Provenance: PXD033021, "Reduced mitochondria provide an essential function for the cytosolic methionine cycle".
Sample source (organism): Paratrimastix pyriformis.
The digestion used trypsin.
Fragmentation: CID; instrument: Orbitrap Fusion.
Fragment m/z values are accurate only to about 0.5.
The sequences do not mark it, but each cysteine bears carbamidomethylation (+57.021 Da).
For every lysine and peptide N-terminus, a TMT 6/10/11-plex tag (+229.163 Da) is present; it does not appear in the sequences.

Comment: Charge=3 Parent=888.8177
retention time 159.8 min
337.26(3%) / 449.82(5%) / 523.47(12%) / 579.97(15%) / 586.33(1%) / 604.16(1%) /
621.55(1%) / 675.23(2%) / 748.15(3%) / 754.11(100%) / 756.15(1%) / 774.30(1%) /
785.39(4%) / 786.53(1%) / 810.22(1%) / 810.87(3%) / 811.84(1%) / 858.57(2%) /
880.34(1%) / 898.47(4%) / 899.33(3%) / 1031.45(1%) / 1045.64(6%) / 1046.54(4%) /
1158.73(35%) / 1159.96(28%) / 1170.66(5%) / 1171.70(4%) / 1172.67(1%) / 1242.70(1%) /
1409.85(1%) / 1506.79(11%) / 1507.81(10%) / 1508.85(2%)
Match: AQIDQLFIPPAAPEGLVAQWDR
Estimated confidence: strong, 90%
Mods: only the fixed ones
Precursor error: +1.4 ppm
Share of listed intensity explained: 82%
Bonds covered: 5 of 21
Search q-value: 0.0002
Order not shown by the fragments: A1-Q5, P9-A12, P13-R22
Peak identities: 1170.66 [y10], 1506.79 [y14], 754.11 [y14++], 810.87 [y15++], 785.39 [b5], 898.47 [b6], 449.82 [b6++], 1045.64 [b7], 523.47 [b7++], 1158.73 [b8], 579.97 [b8++], 748.15 [b12++], 786.53 [b5 13C], 899.33 [b6 13C], 1046.54 [b7 13C], 1171.70 [y10 13C], 1507.81 [y14 13C]